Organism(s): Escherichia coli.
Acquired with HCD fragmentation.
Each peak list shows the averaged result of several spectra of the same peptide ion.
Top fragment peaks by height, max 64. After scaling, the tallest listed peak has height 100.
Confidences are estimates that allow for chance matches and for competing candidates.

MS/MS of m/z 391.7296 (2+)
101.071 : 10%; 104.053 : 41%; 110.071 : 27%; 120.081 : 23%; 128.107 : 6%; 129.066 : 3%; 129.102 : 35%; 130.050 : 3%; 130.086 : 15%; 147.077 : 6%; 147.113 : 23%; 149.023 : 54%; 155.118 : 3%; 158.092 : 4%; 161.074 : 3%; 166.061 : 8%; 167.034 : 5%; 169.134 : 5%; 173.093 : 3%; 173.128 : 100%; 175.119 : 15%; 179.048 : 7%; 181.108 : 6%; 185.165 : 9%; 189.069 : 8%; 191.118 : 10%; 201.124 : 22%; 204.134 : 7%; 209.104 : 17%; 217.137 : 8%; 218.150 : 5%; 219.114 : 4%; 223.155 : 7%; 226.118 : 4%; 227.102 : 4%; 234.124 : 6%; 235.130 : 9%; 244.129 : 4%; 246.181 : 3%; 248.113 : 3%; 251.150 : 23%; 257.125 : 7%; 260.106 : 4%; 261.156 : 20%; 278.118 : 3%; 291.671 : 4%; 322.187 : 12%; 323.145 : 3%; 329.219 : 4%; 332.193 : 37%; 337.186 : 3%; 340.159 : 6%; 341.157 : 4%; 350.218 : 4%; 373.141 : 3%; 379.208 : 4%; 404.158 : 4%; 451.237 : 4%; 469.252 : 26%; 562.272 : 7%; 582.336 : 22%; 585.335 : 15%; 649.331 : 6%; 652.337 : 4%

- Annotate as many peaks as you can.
  147.113 (y1) | 204.134 (y2) | 261.156 (y3) | 332.193 (y4) | 469.252 (y5) | 235.130 (y5^2+) | 582.336 (y6) | 291.671 (y6^2+) | 201.124 (b2) | 129.102 (y1-H2O) | 130.086 (y1-NH3) | 244.129 (y3-NH3) | 173.128 (a2) | 101.071 (internal AG-CO) | 129.066 (internal AG) | 181.108 (internal HA-CO) | 209.104 (internal HA) | 223.155 (internal LH-CO) | 251.150 (internal LH) | 322.187 (internal LHA) | 323.145 (internal HAGG) | 350.218 (internal VLH) | 379.208 (internal LHAG) | 110.071 (imm(H))

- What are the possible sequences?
  TVLHAGGK
Confidence: 99%